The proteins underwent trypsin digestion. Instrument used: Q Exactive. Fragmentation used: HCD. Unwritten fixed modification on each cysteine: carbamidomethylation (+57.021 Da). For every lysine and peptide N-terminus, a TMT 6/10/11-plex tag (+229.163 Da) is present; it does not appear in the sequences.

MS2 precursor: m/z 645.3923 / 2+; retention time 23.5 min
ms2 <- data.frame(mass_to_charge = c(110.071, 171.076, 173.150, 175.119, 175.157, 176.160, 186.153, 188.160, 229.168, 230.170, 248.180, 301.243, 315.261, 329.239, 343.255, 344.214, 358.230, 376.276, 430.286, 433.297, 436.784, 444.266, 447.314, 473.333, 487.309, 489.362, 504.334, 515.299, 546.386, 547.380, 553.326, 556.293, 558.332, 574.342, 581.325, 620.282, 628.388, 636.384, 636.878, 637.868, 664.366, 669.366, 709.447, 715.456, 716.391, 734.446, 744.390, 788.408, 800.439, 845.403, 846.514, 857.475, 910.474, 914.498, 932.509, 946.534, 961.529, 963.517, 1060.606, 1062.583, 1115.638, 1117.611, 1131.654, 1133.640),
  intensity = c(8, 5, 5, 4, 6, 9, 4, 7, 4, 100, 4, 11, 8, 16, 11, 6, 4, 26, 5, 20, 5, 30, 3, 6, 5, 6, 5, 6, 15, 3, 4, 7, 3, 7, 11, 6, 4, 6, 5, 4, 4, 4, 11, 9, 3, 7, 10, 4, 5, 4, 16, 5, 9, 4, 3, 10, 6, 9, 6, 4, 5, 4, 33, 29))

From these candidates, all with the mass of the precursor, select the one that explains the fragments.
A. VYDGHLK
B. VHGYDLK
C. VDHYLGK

C. Matched b and y ions: 5 for A, 5 for B and 12 for C.

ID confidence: very likely
Labelled peaks: 230.170 is tag ion, 444.266 is b2, 376.276 is y1, 433.297 is y2, 329.239 is b1, 846.514 is y5, 546.386 is y3, 581.325 is b3, 301.243 is a1, 709.447 is y4, 744.390 is b4, 110.071 is imm(H), 636.384 is p-H2O^2+, 961.529 is y6, 857.475 is b5, 636.878 is p-NH3^2+, 553.326 is a3, 914.498 is b6, 716.391 is a4